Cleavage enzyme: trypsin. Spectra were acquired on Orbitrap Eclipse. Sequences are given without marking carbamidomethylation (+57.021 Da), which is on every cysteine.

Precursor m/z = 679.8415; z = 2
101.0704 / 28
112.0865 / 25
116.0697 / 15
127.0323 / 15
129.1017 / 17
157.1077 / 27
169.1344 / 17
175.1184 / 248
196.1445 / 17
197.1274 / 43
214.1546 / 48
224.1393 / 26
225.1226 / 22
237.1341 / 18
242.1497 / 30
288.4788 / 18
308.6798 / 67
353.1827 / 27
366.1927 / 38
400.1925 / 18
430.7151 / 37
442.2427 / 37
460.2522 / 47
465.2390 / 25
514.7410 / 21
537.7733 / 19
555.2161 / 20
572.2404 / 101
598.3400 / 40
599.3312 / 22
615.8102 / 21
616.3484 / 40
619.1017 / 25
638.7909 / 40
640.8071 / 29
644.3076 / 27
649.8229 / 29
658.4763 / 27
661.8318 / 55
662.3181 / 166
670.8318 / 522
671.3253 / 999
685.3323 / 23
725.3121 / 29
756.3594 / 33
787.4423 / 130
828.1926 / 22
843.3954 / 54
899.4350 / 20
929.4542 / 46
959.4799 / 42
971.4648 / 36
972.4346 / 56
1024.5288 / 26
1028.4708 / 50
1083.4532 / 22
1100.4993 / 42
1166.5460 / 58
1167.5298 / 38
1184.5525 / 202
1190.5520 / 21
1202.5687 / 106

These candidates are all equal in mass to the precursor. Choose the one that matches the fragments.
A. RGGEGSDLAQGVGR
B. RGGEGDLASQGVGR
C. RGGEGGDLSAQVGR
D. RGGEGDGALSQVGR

It's B: RGGEGDLASQGVGR.

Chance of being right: 99%
Annotated peaks:
101.0704	imm(Q)
112.0865	imm(R-17)
157.1077	y1-18
175.1184	y1
400.1925	b4
514.7410	b11^2
555.2161	b6-17
572.2404	b6
670.8318	p-18^2
671.3253	p-17^2
685.3323	b7
756.3594	b8
787.4423	y8
843.3954	b9
959.4799	y10
971.4648	b10
1028.4708	b11
1166.5460	b13-18
1167.5298	b13-17
1184.5525	b13
1202.5687	y13